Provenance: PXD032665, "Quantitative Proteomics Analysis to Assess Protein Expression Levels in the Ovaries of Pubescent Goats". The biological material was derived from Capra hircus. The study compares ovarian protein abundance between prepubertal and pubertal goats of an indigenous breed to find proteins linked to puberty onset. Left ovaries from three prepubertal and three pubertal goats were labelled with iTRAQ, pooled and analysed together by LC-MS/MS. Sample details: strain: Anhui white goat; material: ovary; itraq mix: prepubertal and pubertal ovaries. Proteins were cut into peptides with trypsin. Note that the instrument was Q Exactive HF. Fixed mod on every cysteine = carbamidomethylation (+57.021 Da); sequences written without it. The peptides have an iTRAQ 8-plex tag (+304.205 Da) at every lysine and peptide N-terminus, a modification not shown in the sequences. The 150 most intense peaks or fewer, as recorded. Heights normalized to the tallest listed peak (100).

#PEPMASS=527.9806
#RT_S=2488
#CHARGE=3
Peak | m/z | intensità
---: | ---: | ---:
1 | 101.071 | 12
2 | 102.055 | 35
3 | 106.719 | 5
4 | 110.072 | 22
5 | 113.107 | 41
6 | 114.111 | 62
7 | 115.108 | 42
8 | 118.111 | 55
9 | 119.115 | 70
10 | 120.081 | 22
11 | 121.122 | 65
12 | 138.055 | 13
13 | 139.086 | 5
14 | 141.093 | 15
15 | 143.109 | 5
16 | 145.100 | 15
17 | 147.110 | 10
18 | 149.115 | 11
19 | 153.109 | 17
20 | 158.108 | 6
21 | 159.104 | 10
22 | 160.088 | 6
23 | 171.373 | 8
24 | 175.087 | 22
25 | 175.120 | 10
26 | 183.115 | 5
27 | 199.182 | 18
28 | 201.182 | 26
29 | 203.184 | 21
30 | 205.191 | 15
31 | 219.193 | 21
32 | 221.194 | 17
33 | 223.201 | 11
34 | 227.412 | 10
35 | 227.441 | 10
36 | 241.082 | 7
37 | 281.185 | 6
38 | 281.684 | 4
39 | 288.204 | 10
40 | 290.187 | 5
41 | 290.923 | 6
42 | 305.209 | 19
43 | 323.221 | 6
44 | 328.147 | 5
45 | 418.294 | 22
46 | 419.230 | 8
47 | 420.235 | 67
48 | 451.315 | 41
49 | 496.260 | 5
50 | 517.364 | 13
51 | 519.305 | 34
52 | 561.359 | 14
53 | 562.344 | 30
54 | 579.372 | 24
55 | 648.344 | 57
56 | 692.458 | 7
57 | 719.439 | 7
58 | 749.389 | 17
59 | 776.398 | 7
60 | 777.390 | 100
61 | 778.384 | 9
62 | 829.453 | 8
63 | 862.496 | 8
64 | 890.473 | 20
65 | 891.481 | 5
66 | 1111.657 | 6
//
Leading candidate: DVEELIQK
Confidence: 0.99
Not ruled out: none
Formula: C56[13C]14H120N16[15N]2O22 | Error: -2.2 ppm | Backbone bonds with an ion: 7 of 7 | From protein: PALM2 protein (A0A452G2W9) | Protein positions: 196-203 | Precursor neutral mass: 1580.920 Da
Assigned peaks:
ion	m/z
imm(Q)	101.071
imm(E)	102.055
reporter	113.107
reporter	114.111
reporter	115.108
reporter	118.111
reporter	119.115
reporter	121.122
y2 2+	290.187
intact tag	305.209
b1	420.235
y1	451.315
b2	519.305
y2-H2O	561.359
y2-NH3	562.344
y2	579.372
b3	648.344
y3	692.458
a4	749.389
b4	777.390
b5	890.473
b5 isotope	891.481